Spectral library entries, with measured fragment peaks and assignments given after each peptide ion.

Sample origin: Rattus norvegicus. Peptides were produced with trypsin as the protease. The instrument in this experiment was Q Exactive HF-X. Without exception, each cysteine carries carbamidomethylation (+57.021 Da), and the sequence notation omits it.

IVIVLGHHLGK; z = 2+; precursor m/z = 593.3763
84.045	2	?
84.081	6	Imm-K-NH3
86.097	85	Imm-L/I
89.060	1	?
90.772	1	?
96.540	1	?
110.072	11	Imm-H
120.081	6	?
129.102	6	y1-H2O
130.065	2	?
130.086	2	y1-NH3
136.076	2	?
147.113	5	y1
173.129	1	?
175.119	4	?
185.165	100	a2
186.123	1	y2-H2O
195.088	1	internal-GH
199.181	7	?
204.134	11	y2
213.160	93	b2
214.058	1	?
217.134	1	?
223.155	3	internal-HL-CO
226.901	3	?
227.176	3	?
245.129	2	?
247.130	1	internal-HH-CO
248.160	1	?
251.150	7	internal-HL
258.099	2	?
265.286	1	?
273.581	1	?
275.125	4	internal-HH
281.222	4	?
306.262	1	?
308.171	2	internal-LGH
312.228	6	internal-VIV
314.136	4	?
317.218	4	y3
326.182	1	?
326.244	30	b3
332.146	5	internal-GHH
334.149	1	?
355.070	2	?
363.369	1	?
372.220	1	?
381.224	3	y7²⁺
388.209	1	internal-HHL
392.182	1	?
397.316	3	a4
407.239	2	internal-VLGH
417.235	2	?
425.312	6	b4
430.759	5	y8²⁺
445.230	8	internal-LGHH
454.278	16	y4
457.076	1	?
465.213	2	?
487.301	5	y9²⁺
502.250	2	?
516.305	2	?
520.325	2	b10²⁺
530.319	1	?
536.832	1	y10²⁺
540.306	1	?
544.300	2	?
558.315	7	?
562.789	2	?
566.366	1	?
571.289	4	?
591.337	5	y5
613.322	2	?
615.337	2	?
629.389	3	?
630.344	1	?
631.349	2	?
648.357	16	y6
657.383	8	?
660.011	1	?
662.327	2	?
736.368	1	?
743.427	2	?
761.442	21	y7
770.467	5	?
842.497	2	?
845.497	1	?
860.508	16	y8
869.533	2	b8
941.137	1	?
955.584	2	?
973.596	16	y9
1072.660	2	y10
Conf.: 99%

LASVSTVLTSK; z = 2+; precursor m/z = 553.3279
77.587	3	?
86.097	100	Imm-L/I
97.810	4	?
99.402	3	?
99.711	3	?
103.959	4	?
109.974	3	?
115.040	4	?
120.436	4	?
122.744	3	?
125.374	3	?
128.351	3	?
129.102	5	y1-H2O
141.102	6	?
147.113	7	y1
153.103	4	?
156.610	3	?
157.133	72	a2
158.720	4	?
159.113	29	internal-SV-CO
171.077	4	?
185.120	5	?
185.128	58	b2
187.107	11	internal-SV
210.362	3	?
218.924	4	?
227.252	8	?
227.264	7	?
234.144	9	y2
235.308	4	?
254.150	24	b3-H2O
265.775	4	?
268.513	4	?
270.144	6	?
272.159	15	b3
325.222	5	?
335.193	18	y3
353.218	4	b4-H2O
362.710	4	?
438.235	5	?
448.275	10	y4
452.261	4	y9-H2O²⁺
456.244	6	?
474.724	4	?
503.126	4	?
603.090	4	?
648.386	9	y6
674.615	4	?
735.423	31	y7
834.490	7	y8
921.524	20	y9
950.465	5	?
950.574	5	?
992.558	6	y10
Conf.: 99%

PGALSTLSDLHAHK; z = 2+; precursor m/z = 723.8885
110.072	12	Imm-H
127.087	4	a2
129.102	3	y1-H2O
130.086	2	y1-NH3
133.086	1	?
147.113	3	y1
155.082	36	b2
156.077	3	?
157.134	3	internal-AL-CO
172.108	1	?
181.109	2	internal-HA-CO
185.128	2	internal-AL
198.124	6	a3
209.103	7	internal-HA
226.119	100	b3
242.150	1	internal-GAL
250.119	2	?
266.161	7	y2-H2O
268.130	1	?
284.173	15	y2
301.053	3	?
311.208	28	a4
313.151	3	?
320.172	1	?
328.151	2	?
337.200	1	y3-H2O
339.203	19	b4
355.209	10	y3
363.201	1	?
364.173	1	?
378.178	1	?
379.160	1	?
380.229	1	?
381.214	1	?
396.187	2	?
398.242	2	a5
408.225	4	b5-H2O
426.235	6	b5
437.212	1	internal-DLHA
449.142	1	?
453.211	1	internal-SDLH
459.247	1	internal-LHAH
474.260	2	y4-H2O
491.262	3	?
492.269	7	y4
509.272	3	b6-H2O
524.246	3	?
527.282	2	b6
554.789	1	y10²⁺
604.345	2	?
605.351	11	y5
622.356	1	b7-H2O
633.310	1	?
637.331	3	?
667.340	1	?
675.362	1	y13²⁺
679.315	1	?
714.882	1	prec-H2O²⁺
720.379	4	y6
738.379	2	?
754.371	3	?
774.386	2	?
789.396	2	y7-H2O
807.411	12	y7
824.416	1	b9-H2O
825.412	4	?
842.426	2	b9
876.440	1	?
920.496	8	y8
934.475	2	?
938.493	2	?
955.509	1	b10
962.468	3	?
980.483	2	?
1003.533	1	y9-H2O
1021.540	9	y9
1055.527	2	?
1075.553	1	?
1090.563	2	y10-H2O
1091.562	2	y10-H2O iso1
1092.568	2	b11
1108.575	20	y10
1146.592	1	?
1163.609	4	b12
1221.657	5	y11
1349.713	4	y13
Conf.: 99%